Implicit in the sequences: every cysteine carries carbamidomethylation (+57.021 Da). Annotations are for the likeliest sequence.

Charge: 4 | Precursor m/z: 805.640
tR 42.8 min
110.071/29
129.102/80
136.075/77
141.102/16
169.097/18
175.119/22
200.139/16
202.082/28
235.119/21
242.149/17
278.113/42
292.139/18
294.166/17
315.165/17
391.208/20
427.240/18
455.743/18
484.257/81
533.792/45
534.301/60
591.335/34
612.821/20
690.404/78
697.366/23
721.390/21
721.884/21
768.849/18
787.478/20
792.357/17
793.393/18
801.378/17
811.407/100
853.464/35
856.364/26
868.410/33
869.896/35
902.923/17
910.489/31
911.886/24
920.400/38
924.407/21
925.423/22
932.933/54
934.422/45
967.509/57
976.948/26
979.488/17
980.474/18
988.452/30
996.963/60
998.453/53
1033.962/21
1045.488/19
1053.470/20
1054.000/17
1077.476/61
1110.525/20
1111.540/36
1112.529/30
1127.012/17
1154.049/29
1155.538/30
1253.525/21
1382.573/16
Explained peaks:
mz,ion
110.071,immonium H
136.075,immonium Y
175.119,y(1)
202.082,internal-SN
235.119,internal-HP
242.149,internal-LQ
278.113,internal-YN
294.166,b(2)
315.165,internal-SNL
427.240,b(7)(2+)
484.257,b(8)(2+)
533.792,b(9)(2+)
591.335,b(5)
690.404,b(6)
801.378,precursor-NH3(4+)
853.464,b(7)
856.364,y(14)(2+)
911.886,y(15)-NH3(2+)
920.400,y(15)(2+)
924.407,y(7)
967.509,b(8)
976.948,y(16)(2+)
1033.962,y(17)(2+)
1077.476,y(18)(2+)
1127.012,y(19)(2+)
1253.525,y(10)
1382.573,y(11)
Potential peptides:
1) RHPVTVYNVSNLQESLEAEEM(ox)DEETKR (prob. 0.90)
PTMs: oxidation on M21
Theoretical neutral mass: 3218.5150 Da
Bonds covered: 14 of 26
Measured neutral mass: 3218.531 Da
Order not fixed by the main ion series: R1-H2, P3-T5, E14-L16, A18-E20, M21-K26

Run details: The sample was prepared from Homo sapiens. Protein digestion was performed with trypsin. Method used for fragmentation: HCD.